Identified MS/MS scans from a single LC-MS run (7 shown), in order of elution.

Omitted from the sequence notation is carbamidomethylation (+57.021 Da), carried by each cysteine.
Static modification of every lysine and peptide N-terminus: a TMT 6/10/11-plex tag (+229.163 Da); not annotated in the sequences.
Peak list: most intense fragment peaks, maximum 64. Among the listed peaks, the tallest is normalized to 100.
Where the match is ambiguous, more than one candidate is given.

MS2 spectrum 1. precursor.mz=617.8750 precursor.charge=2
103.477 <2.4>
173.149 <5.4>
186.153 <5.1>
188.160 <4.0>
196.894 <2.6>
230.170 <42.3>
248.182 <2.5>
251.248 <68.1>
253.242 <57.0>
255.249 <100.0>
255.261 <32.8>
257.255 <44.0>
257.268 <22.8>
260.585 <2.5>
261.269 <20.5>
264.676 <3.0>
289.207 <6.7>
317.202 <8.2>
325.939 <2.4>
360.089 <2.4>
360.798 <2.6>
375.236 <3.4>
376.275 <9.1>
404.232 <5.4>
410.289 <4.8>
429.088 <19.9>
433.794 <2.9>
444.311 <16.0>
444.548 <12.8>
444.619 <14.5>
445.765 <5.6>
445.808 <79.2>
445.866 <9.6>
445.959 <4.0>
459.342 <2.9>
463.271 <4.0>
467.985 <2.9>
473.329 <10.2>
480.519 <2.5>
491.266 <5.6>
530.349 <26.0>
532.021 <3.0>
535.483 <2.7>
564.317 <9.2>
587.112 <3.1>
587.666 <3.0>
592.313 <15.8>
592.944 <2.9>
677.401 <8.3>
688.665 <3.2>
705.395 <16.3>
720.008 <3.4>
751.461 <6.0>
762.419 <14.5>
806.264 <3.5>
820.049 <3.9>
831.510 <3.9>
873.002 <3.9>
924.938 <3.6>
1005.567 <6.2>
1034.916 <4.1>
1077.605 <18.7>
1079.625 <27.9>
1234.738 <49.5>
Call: SSSTLGPK, probability 90%
Modified residues: only the fixed ones
Annotation:
230.170: cleaved tag
289.207: a1
317.202: b1
376.275: y1
404.232: b2
463.271: a3
473.329: y2
491.266: b3
530.349: y3
564.317: a4
592.313: b4
677.401: a5
705.395: b5
762.419: b6
831.510: y6
1234.738: precursor

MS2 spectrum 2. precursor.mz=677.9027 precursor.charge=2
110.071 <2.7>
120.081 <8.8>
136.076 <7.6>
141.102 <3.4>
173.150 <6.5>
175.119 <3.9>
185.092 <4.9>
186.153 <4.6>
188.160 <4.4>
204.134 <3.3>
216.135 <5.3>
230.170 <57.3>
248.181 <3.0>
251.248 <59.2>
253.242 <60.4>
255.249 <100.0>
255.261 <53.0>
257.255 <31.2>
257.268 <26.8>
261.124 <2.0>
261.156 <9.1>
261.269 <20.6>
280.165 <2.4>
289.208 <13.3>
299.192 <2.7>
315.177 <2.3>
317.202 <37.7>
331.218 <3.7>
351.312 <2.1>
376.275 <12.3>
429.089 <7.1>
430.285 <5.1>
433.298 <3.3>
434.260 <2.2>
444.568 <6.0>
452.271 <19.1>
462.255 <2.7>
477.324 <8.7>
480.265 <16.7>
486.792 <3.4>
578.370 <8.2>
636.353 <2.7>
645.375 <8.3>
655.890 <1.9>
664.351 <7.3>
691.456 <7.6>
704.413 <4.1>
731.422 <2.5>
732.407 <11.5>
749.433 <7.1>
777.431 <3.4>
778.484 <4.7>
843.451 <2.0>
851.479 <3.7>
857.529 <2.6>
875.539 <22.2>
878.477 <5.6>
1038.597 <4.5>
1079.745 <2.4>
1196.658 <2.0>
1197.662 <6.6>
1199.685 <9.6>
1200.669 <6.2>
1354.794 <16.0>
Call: SYPSLTTK, probability 99%
Modified residues: only the fixed ones
Annotation:
136.076: imm Y
230.170: cleaved tag
289.208: a1
317.202: b1
376.275: y1
452.271: a2
462.255: b2-H2O
477.324: y2
480.265: b2
578.370: y3
636.353: a4
664.351: b4
691.456: y4
749.433: a5
777.431: b5
778.484: y5
857.529: y6-H2O
875.539: y6
878.477: b6
1038.597: y7
1354.794: precursor

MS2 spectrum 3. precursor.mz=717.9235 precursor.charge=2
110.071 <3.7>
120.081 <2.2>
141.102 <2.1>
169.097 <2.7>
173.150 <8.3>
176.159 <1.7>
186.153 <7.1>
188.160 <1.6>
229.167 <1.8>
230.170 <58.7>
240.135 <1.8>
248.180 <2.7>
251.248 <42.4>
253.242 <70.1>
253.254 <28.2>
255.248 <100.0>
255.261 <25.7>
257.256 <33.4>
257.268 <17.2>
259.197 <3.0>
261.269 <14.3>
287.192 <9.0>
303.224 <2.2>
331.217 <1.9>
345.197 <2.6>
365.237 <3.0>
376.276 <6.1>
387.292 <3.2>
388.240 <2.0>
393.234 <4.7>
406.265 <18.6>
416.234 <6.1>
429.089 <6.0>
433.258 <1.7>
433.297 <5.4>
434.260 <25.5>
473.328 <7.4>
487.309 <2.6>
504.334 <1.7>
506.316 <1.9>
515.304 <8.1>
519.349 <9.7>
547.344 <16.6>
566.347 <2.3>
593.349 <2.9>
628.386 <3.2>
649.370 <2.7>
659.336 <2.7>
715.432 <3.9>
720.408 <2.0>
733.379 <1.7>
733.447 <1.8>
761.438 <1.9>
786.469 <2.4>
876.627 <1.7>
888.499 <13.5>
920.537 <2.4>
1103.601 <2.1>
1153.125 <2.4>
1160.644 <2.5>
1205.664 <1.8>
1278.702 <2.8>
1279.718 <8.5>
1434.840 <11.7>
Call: DAVIATMQK, probability 90%
Modified residues: only the fixed ones
Annotation:
230.170: cleaved tag
345.197: b1
376.276: y1
388.240: a2
416.234: b2
487.309: a3
504.334: y2
515.304: b3
628.386: b4
920.537: y6
1434.840: precursor

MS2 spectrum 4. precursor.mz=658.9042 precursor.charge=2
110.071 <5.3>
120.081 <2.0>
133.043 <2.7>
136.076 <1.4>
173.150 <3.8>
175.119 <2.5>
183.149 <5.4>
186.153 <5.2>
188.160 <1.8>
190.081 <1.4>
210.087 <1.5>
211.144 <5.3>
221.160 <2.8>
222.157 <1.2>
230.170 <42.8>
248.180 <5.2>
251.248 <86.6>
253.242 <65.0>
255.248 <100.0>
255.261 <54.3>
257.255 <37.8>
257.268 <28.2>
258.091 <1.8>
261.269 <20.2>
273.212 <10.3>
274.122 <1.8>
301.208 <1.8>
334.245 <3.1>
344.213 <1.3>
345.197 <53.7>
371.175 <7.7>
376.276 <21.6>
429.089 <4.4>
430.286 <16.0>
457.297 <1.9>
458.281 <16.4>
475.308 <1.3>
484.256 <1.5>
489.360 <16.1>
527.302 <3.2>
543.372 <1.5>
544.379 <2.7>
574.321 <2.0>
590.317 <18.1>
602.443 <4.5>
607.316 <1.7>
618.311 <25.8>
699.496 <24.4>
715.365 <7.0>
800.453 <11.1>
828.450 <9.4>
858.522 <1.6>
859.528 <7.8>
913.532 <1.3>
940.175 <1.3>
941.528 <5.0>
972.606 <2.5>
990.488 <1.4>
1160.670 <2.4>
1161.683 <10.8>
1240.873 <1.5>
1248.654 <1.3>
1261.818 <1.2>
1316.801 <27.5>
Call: DICPILK, probability 99%
Modified residues: only the fixed ones
Annotation:
133.043: imm C(cam)
230.170: cleaved tag
345.197: b1
371.175: int. ICP
376.276: y1
430.286: a2
458.281: b2
484.256: int. ICPI
489.360: y2
590.317: a3
602.443: y3
618.311: b3
699.496: y4
715.365: b4
800.453: a5
828.450: b5
859.528: y5
913.532: a6
941.528: b6
972.606: y6
1316.801: precursor

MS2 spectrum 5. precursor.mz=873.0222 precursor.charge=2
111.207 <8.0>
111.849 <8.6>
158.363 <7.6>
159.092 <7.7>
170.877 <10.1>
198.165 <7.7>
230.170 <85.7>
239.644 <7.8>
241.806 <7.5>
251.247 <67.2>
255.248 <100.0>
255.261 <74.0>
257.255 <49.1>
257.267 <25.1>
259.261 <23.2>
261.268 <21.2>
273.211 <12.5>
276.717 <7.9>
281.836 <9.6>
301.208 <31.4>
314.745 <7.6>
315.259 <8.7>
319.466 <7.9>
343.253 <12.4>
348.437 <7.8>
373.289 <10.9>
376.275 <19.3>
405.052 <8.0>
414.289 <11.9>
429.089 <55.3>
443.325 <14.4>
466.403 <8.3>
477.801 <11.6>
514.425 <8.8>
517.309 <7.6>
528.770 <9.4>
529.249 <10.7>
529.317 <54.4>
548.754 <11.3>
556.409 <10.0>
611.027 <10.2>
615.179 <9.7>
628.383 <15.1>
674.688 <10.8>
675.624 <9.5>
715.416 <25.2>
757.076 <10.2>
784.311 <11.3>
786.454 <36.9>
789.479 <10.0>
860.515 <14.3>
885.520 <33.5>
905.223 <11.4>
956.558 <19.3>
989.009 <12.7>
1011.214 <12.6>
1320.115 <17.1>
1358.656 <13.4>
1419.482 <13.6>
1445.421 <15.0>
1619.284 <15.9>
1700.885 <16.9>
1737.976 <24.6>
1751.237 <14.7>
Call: AIDVSAVAWQVK, probability 99%
Modified residues: only the fixed ones
Annotation:
159.092: imm W
230.170: cleaved tag
273.211: a1
301.208: b1
376.275: y1
414.289: b2
529.317: b3
628.383: b4
715.416: b5
786.454: b6
789.479: y4
860.515: y5
885.520: b7
956.558: b8

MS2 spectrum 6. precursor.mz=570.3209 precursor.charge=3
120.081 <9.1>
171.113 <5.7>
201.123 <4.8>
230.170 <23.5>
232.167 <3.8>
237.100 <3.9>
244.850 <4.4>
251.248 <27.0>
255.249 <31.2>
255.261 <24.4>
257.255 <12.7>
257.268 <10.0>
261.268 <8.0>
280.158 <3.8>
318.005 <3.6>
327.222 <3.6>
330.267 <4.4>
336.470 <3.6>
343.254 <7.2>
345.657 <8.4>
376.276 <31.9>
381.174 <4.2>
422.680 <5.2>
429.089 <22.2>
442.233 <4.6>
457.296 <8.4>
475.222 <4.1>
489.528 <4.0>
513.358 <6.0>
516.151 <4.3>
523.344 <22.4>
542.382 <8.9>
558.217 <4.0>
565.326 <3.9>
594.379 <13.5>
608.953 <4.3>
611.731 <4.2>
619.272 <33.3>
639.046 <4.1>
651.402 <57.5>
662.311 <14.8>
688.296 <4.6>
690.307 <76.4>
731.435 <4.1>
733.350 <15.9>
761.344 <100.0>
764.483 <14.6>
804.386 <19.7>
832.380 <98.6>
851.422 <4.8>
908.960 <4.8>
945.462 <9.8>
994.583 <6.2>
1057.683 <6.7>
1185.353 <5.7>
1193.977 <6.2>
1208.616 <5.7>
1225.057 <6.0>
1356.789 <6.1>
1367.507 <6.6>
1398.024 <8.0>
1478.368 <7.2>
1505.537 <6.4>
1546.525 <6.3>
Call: DCGGAAAILGAFK, probability 99%
Modified residues: only the fixed ones
Annotation:
120.081: imm F
171.113: int. LG
230.170: cleaved tag
376.276: y1
523.344: y2
594.379: y3
619.272: b4
651.402: y4
662.311: a5
690.307: b5
733.350: a6
761.344: b6
764.483: y5
804.386: a7
832.380: b7
945.462: b8

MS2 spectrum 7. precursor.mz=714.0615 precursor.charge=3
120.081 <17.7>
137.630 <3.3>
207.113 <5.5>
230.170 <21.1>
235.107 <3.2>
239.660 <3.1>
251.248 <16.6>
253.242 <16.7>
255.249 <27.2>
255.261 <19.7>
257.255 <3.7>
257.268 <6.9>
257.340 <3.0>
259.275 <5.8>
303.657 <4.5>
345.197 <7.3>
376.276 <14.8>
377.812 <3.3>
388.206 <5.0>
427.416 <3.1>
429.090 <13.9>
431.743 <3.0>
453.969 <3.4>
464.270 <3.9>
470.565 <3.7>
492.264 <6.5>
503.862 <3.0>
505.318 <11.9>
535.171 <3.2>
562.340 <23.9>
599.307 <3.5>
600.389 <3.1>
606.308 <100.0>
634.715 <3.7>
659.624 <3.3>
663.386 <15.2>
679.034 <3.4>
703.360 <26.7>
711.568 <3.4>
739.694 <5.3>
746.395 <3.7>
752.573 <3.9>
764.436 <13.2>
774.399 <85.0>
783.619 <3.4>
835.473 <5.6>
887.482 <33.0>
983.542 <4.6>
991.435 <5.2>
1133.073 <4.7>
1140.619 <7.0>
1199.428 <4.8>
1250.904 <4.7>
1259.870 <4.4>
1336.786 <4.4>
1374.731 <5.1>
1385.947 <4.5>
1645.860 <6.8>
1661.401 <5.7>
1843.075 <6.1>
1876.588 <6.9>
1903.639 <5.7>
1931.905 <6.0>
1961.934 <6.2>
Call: DFNPALLASFATTGEK, probability 99%
Modified residues: only the fixed ones
Annotation:
120.081: imm F
207.113: int. SF-CO
230.170: cleaved tag
235.107: int. SF
345.197: b1
376.276: y1
464.270: a2
492.264: b2
505.318: y2
562.340: y3
606.308: b3
663.386: y4
703.360: b4
764.436: y5
774.399: b5
835.473: y6
887.482: b6
983.542: b7-NH3
1140.619: y9

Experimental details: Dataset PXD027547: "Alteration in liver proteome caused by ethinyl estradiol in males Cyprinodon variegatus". The sample was sourced from Cyprinodon variegatus. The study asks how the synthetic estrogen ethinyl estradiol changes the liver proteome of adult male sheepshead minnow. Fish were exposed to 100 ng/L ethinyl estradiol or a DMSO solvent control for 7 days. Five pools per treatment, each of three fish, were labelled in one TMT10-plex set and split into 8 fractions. Experimental condition: run type: fraction series; material: liver; sex: male; TMT mix: 5 ethinyl estradiol 100 ng/L pools and 5 solvent control (DMSO) pools; time: 7 days exposure. Protease for the digest: trypsin. The spectra were recorded on LTQ Orbitrap Elite.